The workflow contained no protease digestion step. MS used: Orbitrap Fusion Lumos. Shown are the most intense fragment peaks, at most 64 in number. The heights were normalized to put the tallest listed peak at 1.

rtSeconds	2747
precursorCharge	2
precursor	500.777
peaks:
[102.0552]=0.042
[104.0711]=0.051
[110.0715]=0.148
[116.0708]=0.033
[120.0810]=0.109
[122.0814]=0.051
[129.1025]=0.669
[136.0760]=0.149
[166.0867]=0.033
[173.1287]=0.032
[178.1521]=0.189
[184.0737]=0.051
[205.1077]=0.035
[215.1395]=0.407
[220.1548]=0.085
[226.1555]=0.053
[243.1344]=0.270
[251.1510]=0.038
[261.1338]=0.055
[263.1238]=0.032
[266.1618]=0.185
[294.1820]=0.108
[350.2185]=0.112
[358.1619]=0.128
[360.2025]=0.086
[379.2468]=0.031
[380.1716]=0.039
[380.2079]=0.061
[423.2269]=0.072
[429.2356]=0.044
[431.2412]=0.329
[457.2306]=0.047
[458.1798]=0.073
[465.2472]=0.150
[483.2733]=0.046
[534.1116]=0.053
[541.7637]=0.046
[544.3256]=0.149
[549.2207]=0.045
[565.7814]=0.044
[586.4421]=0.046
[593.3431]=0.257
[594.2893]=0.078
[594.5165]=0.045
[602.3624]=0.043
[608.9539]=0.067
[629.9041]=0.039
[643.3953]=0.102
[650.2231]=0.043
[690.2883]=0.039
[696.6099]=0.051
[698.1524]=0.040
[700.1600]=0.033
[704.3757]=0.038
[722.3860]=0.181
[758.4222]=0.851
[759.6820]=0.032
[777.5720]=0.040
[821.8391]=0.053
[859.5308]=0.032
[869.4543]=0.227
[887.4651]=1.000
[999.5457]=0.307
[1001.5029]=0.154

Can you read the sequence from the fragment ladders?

Charge 2+ and m/z 500.777 put the neutral mass of the precursor at 999.539 Da.

Reading the y ions from the C-terminus, with water plus a proton (19.018) as the start:
y1 166.0867: +147.0689 = F
y2 294.1820: +128.0953 = K
y3 431.2412: +137.0592 = H
y4 544.3256: +113.0844 = L/I
y5 643.3953: +99.0697 = V
y6 758.4222: +115.0269 = D
y7 887.4651: +129.0429 = E
The whole peptide (MH+) lies 113.08 above the last y ion, matching L/I

b series, read from the N-terminus, starting from a proton (1.007):
b2 243.1344: +242.1271 = a gap, perhaps E + L/I, or K + N
b3 358.1619: +115.0275 = D
b4 457.2306: +99.0687 = V

Match: IEDVIHKF, calculated mass 999.539 Da. The ladders do not distinguish L from I.

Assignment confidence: 99%
Marked peaks: Imm-E at 102.06, Imm-H at 110.07, Imm-F at 120.08, y1 at 166.09, a2 at 215.14, b2 at 243.13, int IH at 251.15, int HK at 266.16, y2 at 294.18, int VIH at 350.22, b3 at 358.16, int IHK at 379.25, a4 at 429.24, y3 at 431.24, b4 at 457.23, int DVIH at 465.25, y4 at 544.33, y5 at 643.40, y6 at 758.42, y7-H2O at 869.45, y7 at 887.47